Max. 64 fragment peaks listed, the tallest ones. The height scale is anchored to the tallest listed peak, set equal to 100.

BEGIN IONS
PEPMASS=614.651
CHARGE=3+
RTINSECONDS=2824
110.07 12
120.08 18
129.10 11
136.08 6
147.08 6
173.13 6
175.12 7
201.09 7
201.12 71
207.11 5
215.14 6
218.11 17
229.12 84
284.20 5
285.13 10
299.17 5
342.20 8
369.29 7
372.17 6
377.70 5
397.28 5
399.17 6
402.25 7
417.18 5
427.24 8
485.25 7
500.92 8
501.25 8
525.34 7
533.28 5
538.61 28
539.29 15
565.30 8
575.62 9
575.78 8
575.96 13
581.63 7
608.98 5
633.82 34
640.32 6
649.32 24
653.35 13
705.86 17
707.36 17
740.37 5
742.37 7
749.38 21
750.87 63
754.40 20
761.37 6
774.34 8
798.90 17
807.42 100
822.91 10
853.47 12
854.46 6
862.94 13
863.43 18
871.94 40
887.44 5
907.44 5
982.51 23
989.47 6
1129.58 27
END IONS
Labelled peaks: imm. H (110.07), imm. F (120.08), y1 (175.12), a2 (201.12), b2 (229.12), int. FH (285.13), b3 (342.20), int. SFH (372.17), y6^2+ (377.70), y3 (402.25), y7^2+ (427.24), int. ISFH (485.25), y12^3+ (500.92), y12^3+ iso1 (501.25), y13^3+ (538.61), y9^2+ (565.30), y14^3+ (581.63), y10^2+ (633.82), y5 (653.35), y11^2+ (707.36), y12-NH3^2+ (742.37), y12^2+ (750.87), y6 (754.40), y13-NH3^2+ (798.90), y13^2+ (807.42), y7 (853.47), y14-H2O^2+ (862.94), y14-NH3^2+ (863.43), y14^2+ (871.94), y8 (982.51), b8 (989.47), y9 (1129.58)
Call: VEISFHFEVTNHNIR 0.99
Mods: none; Bond coverage: 12 of 14

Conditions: Sample from Homo sapiens. Proteins were subjected to digestion with trypsin. The spectra were recorded with HCD fragmentation.